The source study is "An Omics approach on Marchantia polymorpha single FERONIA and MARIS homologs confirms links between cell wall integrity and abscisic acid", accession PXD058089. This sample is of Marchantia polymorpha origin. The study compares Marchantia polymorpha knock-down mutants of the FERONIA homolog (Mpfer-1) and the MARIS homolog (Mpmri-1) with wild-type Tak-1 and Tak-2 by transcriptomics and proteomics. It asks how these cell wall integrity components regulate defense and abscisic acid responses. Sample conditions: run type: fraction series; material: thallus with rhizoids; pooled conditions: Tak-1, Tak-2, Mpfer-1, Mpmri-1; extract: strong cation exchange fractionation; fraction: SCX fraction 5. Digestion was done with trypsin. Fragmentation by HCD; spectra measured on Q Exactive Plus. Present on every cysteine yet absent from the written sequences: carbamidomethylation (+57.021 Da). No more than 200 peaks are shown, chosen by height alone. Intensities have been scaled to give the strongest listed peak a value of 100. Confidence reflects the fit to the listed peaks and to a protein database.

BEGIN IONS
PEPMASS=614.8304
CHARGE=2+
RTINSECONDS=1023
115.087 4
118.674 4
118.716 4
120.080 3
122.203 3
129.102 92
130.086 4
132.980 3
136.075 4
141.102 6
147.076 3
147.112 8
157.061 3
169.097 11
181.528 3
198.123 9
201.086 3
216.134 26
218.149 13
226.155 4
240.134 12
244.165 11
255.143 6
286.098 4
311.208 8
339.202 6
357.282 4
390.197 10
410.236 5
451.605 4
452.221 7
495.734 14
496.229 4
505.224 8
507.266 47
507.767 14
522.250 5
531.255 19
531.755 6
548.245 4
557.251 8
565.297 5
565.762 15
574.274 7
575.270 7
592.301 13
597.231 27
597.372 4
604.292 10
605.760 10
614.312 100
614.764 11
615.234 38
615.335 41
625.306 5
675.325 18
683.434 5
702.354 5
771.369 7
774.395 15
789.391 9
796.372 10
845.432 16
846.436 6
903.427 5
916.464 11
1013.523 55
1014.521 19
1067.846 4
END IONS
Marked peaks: 147.112: y1; 218.149: y2; 390.197: y4; 505.224: y5; 604.292: y6; 675.325: y7; 774.395: y8; 845.432: y9; 916.464: y10; 1013.523: y11; 507.266: y11++; 216.134: b2; 129.102: y1-H2O; 130.086: y1-NH3; 198.123: b2-H2O; 240.134: int PAA; 339.202: int PAAV; 410.236: int PAAVA; 507.767: y11++ isotope; 846.436: y9 isotope; 1014.521: y11 isotope
Possible peptides:
1. SKPAAVAVDGDAK	99%
Modified residues: none
Elemental formula: C52H89N15O19
Theoretical neutral mass: 1227.6459 Da
Share of listed intensity explained: 45%
Bond coverage: 10 of 12
Protein: AMP-activated protein kinase glycogen-binding domain-containing protein (Mp_1g06650, A0AAF6AM98)
Residues: 204-216
Protein's organism: Marchantia polymorpha
Neutral mass: 1227.646 Da
Residues whose order the peaks leave open: S1-K2, G10-D11